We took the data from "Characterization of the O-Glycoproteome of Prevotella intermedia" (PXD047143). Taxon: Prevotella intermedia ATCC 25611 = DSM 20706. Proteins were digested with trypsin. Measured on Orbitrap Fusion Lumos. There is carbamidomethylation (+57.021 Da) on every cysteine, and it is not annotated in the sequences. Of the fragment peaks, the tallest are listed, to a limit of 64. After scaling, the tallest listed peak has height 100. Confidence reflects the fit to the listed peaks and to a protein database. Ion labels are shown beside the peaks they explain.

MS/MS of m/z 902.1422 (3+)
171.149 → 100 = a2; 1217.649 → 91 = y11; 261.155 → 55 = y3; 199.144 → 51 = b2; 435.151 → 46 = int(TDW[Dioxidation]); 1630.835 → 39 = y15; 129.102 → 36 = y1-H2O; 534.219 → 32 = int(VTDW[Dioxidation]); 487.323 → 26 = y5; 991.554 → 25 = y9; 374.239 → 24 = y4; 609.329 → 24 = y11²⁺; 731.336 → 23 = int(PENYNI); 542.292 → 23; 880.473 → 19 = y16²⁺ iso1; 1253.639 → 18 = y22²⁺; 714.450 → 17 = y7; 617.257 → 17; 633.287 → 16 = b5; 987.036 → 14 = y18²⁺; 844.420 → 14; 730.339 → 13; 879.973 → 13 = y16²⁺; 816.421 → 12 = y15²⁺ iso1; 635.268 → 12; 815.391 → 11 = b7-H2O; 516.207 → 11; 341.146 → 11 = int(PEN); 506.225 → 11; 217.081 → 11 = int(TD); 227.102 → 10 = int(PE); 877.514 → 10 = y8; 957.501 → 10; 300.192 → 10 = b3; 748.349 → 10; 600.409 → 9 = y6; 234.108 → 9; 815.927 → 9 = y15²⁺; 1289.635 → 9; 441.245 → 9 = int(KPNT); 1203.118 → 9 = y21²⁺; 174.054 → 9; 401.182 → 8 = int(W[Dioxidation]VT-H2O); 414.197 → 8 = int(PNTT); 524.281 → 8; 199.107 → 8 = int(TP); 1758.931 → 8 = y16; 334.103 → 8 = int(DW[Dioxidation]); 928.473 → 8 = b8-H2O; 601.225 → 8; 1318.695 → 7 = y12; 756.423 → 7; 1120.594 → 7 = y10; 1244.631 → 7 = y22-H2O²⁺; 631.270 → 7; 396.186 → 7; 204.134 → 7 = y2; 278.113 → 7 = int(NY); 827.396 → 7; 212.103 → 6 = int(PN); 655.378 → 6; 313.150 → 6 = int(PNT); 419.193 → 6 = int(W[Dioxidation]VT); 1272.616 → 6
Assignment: VVTDW[Dioxidation]VTIKPNTTPENYNILIGGK
Chance of being right: 0.90
Could also be: nothing close
PTMs: dioxidation on W5 | Precursor mass error: -2.7 ppm | Bond coverage: 17 of 23 | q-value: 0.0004 | Observed mass: 2703.405 Da | Stretches of unproven order: D4-W5, T7-I8, P10-T12, G23-K24